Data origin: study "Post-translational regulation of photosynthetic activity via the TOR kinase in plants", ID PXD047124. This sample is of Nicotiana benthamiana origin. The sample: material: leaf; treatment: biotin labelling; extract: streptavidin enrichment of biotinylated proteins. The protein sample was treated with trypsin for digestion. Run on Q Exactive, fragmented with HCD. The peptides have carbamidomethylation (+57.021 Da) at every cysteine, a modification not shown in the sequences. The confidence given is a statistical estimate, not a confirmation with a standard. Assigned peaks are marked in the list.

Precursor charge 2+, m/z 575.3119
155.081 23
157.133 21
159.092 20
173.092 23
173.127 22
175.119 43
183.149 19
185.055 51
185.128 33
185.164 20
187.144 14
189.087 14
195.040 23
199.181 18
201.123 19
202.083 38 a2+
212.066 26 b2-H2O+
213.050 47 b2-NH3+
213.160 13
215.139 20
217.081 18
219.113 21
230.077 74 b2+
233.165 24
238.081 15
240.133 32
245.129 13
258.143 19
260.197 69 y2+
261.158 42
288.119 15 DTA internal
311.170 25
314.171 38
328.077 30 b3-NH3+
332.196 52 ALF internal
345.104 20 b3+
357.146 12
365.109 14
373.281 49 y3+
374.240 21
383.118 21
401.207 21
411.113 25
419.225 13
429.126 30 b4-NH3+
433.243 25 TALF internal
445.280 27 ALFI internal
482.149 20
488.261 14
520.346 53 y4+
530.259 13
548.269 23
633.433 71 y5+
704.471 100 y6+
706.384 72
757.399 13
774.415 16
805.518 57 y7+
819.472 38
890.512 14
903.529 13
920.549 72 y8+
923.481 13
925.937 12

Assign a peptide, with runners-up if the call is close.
{"DNDTALFILK": 0.99}
Likely interfering peptide: GVTALGFDLVR (2+, m/z 574.33): y1+ 175.119, b3+ 258.143, y6+ 706.384, y7+ 819.472, y8+ 890.512